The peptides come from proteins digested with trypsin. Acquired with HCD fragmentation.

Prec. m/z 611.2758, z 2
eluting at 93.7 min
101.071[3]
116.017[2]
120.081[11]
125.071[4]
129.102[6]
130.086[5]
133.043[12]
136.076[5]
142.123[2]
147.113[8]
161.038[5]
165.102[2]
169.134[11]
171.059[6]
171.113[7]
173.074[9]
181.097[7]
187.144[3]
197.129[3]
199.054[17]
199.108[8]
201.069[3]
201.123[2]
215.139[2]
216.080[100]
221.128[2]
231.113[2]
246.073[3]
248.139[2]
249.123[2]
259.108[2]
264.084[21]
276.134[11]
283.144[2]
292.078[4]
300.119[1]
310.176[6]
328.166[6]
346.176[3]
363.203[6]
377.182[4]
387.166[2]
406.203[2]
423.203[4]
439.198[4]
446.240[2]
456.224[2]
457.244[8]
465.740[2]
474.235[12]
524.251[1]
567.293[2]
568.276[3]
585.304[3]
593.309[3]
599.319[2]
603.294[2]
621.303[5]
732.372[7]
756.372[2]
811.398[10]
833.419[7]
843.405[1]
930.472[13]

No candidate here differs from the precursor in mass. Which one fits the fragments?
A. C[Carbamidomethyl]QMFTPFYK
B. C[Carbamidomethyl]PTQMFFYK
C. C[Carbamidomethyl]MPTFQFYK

Answer: C
b and y ion matches: 3 for A, 3 for B and 9 for C.

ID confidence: 0.99
Matched peaks: 264.084 [a2] | 930.472 [y7] | 133.043 [a1] | 474.235 [PTFQ internal] | 120.081 [Imm-F] | 147.113 [y1] | 457.244 [y3] | 833.419 [y6] | 732.372 [y5] | 310.176 [y2] | 129.102 [y1-H2O] | 328.166 [PTF-H2O internal] | 136.076 [Imm-Y] | 130.086 [y1-NH3] | 621.303 [PTFQF internal] | 377.182 [TFQ internal] | 439.198 [QFY internal] | 423.203 [FQF internal] | 292.078 [b2] | 346.176 [PTF internal] | 568.276 [y4-NH3] | 585.304 [y4] | 101.071 [Imm-Q] | 567.293 [y4-H2O] | 465.740 [y7²⁺] | 524.251 [TFQF internal]